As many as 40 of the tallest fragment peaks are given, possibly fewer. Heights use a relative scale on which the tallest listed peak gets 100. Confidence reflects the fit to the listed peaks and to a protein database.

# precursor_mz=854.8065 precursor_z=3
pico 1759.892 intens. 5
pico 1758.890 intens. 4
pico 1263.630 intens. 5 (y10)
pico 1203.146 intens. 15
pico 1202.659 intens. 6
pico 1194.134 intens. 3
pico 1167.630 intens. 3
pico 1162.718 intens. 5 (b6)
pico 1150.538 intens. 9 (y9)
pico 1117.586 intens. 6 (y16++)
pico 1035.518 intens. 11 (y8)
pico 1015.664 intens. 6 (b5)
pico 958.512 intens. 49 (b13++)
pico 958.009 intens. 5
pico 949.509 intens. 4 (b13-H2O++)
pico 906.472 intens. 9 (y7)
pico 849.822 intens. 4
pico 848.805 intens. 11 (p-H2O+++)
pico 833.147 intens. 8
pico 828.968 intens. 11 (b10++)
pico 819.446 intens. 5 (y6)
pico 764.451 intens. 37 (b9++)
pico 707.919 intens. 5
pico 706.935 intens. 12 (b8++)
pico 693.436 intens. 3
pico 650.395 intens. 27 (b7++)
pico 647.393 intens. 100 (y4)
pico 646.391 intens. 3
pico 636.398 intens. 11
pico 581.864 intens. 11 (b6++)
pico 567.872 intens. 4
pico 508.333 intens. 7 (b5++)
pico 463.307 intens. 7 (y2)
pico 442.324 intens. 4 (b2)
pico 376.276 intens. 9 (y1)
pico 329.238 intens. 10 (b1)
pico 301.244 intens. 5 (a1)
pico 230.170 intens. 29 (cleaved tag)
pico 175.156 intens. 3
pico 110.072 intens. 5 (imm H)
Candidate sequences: {"(tmt)-VLSK(tmt)EFHLN(deam)ESGDPSSK(tmt)": 0.99}
Mods: a TMT 6/10/11-plex tag on the N-terminus, a TMT 6/10/11-plex tag on K4, deamidation on N9 and a TMT 6/10/11-plex tag on K17; Formula: C105[13C]12H187N24[15N]3O36; Bond coverage: 12 of 16; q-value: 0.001; Stretches of unproven order: S3-E5, G12-D13, P14-S15

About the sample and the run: This sample is of Mus musculus origin. Sample conditions: material: bone marrow myeloid progenitor cells (Lineage- Sca1- Kit+); genotypes mixed: control (Elp3 floxed) and Elp3-deficient (Elp3 floxed vav-iCre), 3 each. The proteins had been digested by trypsin. Instrument used: Q Exactive.